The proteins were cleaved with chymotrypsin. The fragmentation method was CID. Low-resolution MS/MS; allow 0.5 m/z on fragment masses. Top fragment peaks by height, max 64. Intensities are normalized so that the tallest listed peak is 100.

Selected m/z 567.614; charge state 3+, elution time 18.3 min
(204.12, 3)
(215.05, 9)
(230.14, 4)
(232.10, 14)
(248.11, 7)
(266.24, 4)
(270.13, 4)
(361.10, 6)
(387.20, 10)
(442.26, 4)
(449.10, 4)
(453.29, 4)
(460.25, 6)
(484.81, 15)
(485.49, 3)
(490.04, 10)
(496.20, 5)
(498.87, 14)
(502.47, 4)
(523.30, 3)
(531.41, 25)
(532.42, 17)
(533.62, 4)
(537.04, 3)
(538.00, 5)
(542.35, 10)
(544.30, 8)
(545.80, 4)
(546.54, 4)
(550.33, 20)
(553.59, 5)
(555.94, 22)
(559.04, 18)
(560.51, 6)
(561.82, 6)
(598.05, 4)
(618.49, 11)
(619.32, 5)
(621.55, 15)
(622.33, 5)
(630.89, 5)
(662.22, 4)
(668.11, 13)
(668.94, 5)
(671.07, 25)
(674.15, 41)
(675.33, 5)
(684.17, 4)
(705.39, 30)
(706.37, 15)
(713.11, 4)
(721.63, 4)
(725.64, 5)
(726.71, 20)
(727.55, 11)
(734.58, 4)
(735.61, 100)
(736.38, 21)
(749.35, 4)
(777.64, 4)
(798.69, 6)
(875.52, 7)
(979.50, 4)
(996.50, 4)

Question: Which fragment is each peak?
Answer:
531.41	y5
618.49	y6 +S
705.39	y7 +S
875.52	y9 +GL
502.47	y10++ +Q
621.55	y12++ +TH
671.07	y13++ +V
735.61	y14++ +E
232.10	b2 +AC(cam)
361.10	b3 +E
460.25	b4 +V
996.50	b9
498.87	b9++
542.35	b10++ +S
734.58	b14++
798.69	b15++ +K
204.12	a2
544.30	y15+++ or b5-NH3
619.32	y6 M+1
706.37	y7 M+1

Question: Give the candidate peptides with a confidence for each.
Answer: AC(cam)EVTHQGLSSPVTKS, 99%

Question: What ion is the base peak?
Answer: The peak at m/z 735.61 is y14++: the last 14 residues (EVTHQGLSSPVTKS), charge 2+.

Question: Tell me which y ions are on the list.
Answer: y5, y6, y7, y9, y10, y12, y13 and y14.

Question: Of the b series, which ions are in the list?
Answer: b2, b3, b4, b9, b10, b14 and b15.